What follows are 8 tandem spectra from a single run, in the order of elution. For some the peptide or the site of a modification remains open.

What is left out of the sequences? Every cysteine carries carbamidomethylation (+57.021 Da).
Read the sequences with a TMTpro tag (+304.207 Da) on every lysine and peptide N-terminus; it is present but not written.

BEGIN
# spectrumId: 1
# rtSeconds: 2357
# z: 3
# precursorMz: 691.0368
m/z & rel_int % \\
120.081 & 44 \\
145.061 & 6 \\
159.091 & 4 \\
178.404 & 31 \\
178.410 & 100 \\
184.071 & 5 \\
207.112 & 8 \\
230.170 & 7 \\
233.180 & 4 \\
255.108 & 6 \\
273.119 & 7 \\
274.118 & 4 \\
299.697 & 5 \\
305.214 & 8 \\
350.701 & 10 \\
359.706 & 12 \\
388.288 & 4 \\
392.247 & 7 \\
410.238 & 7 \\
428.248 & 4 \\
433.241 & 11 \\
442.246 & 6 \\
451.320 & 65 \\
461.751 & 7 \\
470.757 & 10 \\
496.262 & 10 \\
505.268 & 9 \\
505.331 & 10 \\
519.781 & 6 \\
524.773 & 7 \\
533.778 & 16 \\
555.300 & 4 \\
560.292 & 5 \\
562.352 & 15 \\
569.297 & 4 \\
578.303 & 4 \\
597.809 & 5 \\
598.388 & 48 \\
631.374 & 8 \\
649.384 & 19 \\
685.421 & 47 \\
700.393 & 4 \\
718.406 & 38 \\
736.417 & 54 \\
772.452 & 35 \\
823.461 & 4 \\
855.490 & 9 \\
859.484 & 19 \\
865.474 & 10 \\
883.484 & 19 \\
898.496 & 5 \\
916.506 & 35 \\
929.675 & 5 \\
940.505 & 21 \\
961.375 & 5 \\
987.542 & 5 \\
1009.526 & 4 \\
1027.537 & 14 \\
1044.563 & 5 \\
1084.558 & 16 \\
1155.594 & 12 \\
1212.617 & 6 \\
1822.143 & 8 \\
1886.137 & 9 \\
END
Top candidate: none found
Neutral mass: 2070.089 Da

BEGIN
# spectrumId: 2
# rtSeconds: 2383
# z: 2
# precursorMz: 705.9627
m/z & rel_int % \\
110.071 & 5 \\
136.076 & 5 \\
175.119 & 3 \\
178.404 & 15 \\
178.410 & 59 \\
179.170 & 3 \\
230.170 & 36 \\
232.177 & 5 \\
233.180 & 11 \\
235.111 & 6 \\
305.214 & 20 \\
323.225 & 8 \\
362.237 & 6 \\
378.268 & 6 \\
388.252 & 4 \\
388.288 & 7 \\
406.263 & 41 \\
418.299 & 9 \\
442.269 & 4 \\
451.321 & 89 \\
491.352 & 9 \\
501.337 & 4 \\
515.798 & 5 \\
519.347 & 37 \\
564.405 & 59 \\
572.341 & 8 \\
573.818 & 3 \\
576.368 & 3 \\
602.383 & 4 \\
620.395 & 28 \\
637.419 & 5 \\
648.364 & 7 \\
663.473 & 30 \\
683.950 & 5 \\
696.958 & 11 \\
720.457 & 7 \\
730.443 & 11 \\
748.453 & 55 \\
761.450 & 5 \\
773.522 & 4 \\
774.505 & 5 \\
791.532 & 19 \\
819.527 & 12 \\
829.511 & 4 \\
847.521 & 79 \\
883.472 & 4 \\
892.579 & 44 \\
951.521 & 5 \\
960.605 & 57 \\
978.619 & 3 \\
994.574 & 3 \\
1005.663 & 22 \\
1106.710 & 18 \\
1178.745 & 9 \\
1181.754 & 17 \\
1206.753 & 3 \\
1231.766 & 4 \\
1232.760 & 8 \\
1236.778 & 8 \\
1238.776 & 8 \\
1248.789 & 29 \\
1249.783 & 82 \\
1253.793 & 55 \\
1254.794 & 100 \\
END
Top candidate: TITQVIK
Probability correct: 70%
Lower-ranked matches: none
Neutral mass: 1409.911 Da
Marked peaks: y1+ (451.321); b5+ (847.521); y2+ (564.405); b6+ (960.605); b4+ (748.453); y5+ (892.579); b1+ (406.263); b2+ (519.347); y3+ (663.473); b3+ (620.395); y6+ (1005.663); cleaved tag (305.214); y4+ (791.532); a5+ (819.527); precursor-H2O++ (696.958); b4-H2O+ (730.443); a2+ (491.352); a4+ (720.457); a1+ (378.268); y4-NH3+ (774.505); b2-H2O+ (501.337); int(ITQV) (442.269); b5-H2O+ (829.511); y4-H2O+ (773.522); b3-H2O+ (602.383)

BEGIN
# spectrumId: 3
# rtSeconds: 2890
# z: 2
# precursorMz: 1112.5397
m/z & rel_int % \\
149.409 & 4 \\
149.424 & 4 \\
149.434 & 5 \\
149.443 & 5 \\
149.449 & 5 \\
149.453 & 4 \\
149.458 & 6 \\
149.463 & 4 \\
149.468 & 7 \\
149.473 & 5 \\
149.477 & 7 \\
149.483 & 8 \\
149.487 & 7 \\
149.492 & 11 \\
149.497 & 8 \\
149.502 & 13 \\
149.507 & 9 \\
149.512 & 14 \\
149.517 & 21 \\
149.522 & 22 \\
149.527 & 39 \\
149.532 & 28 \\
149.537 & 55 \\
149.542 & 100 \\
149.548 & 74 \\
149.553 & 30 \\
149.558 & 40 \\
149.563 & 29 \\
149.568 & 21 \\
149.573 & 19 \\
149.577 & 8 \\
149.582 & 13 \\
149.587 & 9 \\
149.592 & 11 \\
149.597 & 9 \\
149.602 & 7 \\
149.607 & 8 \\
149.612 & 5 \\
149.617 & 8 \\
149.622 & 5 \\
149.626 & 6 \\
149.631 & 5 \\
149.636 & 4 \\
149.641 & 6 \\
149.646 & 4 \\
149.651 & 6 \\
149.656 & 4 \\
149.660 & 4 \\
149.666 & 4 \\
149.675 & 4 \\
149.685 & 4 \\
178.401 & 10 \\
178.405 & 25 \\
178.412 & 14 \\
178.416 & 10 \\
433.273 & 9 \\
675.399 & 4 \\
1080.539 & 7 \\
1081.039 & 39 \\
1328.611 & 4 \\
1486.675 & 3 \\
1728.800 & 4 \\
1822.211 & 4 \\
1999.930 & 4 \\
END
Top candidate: not identified
Neutral mass: 2223.065 Da

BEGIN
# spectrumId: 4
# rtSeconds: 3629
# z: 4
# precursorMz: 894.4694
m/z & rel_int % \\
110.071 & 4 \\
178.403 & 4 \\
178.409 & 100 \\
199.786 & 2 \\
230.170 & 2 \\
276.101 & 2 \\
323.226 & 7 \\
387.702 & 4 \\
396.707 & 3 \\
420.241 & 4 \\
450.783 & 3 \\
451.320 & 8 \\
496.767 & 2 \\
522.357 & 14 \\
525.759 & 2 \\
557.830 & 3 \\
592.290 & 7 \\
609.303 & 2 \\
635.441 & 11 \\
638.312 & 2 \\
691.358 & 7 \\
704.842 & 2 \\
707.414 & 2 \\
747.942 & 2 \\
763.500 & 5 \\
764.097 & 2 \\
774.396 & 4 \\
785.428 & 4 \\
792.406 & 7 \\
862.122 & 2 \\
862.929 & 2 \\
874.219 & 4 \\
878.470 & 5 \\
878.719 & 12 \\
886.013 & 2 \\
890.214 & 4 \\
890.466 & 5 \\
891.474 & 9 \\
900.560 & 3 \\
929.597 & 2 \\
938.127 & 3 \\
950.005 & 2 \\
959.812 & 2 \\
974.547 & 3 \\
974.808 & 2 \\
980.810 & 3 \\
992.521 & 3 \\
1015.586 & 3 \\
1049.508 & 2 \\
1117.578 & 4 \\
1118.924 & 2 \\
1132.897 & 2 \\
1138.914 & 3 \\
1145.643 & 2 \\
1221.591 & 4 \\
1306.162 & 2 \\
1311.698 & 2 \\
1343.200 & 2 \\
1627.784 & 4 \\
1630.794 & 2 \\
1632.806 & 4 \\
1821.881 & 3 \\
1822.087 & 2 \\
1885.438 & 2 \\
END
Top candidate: no peptide assigned
Neutral mass: 3573.848 Da

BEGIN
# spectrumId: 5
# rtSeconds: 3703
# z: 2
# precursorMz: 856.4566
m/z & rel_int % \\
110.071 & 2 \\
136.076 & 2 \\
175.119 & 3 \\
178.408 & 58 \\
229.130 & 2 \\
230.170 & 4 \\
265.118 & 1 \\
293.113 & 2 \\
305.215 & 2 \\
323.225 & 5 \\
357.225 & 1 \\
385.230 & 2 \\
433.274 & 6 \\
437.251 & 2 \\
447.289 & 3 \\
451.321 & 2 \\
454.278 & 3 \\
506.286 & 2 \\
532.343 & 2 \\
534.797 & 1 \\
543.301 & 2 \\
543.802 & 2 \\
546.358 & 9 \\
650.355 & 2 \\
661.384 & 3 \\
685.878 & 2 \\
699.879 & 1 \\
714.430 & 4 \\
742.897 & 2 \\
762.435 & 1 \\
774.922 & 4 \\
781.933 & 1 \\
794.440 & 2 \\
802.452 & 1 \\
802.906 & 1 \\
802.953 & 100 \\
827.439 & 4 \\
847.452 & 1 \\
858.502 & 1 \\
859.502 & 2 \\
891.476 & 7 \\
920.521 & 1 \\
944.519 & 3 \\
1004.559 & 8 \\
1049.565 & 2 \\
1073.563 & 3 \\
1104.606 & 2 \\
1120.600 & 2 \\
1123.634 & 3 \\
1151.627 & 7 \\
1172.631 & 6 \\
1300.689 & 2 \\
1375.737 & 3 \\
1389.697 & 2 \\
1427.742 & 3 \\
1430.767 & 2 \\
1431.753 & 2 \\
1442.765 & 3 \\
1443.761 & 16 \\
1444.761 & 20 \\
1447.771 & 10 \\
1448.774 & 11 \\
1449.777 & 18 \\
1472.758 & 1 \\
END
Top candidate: unknown
Neutral mass: 1710.899 Da

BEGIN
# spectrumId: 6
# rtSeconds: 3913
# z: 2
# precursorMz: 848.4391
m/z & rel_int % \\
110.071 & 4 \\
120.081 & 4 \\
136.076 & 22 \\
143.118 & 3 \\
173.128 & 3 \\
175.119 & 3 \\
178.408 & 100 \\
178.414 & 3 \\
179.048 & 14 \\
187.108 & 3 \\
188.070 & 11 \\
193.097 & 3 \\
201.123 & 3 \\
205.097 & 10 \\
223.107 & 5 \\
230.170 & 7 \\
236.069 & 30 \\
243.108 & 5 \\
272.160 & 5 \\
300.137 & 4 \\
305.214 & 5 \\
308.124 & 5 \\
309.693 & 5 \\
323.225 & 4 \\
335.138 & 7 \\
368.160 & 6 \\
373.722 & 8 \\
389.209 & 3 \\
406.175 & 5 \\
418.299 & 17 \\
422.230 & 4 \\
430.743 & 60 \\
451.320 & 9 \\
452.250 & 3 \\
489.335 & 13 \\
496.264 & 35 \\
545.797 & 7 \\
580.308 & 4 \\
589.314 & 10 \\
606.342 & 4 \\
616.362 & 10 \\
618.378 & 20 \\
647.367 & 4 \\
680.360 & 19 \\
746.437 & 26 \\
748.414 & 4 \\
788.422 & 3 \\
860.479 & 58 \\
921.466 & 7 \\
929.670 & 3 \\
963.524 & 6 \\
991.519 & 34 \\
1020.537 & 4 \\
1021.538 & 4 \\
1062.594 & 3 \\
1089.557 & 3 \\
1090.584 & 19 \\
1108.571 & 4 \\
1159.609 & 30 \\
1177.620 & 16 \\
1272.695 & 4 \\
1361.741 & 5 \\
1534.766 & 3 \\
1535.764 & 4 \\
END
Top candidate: unknown
Neutral mass: 1694.864 Da

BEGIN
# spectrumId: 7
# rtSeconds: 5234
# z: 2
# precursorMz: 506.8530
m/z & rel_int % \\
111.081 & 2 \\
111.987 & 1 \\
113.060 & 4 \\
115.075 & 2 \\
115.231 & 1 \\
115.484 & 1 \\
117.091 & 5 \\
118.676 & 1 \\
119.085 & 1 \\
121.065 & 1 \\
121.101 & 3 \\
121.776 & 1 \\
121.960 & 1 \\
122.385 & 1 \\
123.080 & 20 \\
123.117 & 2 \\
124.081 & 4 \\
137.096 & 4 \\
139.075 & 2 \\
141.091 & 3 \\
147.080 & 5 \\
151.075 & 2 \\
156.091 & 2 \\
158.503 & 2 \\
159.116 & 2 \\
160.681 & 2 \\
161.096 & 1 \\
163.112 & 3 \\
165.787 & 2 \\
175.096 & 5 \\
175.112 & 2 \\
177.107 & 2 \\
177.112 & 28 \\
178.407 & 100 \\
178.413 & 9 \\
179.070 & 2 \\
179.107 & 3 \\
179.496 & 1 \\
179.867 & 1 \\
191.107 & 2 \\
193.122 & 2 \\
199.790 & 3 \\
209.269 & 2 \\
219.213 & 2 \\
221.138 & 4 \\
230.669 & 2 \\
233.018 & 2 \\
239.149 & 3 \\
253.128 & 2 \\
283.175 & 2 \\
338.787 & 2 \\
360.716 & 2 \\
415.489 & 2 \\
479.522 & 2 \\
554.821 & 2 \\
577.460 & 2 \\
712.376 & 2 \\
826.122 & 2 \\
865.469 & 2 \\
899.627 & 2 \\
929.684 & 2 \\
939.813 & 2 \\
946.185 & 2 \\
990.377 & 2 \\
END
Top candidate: unidentified
Neutral mass: 1011.691 Da

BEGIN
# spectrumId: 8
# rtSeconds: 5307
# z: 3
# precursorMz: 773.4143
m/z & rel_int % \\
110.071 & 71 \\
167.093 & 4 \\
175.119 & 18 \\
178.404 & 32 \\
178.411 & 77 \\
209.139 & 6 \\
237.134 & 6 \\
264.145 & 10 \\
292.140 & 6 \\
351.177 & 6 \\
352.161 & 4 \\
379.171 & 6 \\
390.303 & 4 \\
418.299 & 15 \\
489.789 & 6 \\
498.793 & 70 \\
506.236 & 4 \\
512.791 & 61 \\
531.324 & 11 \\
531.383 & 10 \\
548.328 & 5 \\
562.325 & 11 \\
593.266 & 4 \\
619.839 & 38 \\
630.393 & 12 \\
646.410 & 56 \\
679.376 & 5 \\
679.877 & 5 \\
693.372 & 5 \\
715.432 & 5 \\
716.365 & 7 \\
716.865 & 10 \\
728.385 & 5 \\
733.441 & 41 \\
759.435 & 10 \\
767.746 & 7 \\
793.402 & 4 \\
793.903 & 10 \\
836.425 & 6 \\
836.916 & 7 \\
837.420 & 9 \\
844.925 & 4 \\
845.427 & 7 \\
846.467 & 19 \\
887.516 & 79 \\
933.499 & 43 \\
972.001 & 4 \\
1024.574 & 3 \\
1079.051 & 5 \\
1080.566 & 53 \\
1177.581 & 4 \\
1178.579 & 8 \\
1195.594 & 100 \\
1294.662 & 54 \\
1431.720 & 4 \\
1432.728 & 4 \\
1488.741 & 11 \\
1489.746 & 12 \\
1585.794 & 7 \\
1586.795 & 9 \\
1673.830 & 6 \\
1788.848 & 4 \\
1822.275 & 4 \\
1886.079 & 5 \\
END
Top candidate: no confident match
Neutral mass: 2317.221 Da

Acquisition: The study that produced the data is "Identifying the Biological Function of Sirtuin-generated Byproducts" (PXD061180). The sample analysed here came from Homo sapiens. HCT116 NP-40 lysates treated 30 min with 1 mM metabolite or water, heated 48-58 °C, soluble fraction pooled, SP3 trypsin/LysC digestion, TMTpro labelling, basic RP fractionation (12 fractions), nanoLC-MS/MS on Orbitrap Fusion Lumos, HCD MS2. The sample: strain: HCT116; material: cell lysate; extract: soluble fraction after 48-58 °C heat gradient; multiplexed treatments: water control, O-acetyl-ADP-ribose, ADP-ribose, nicotinamide, NAD, AMP (1 mM each). Protein cleavage by trypsin. These are HCD spectra acquired on Orbitrap Fusion Lumos.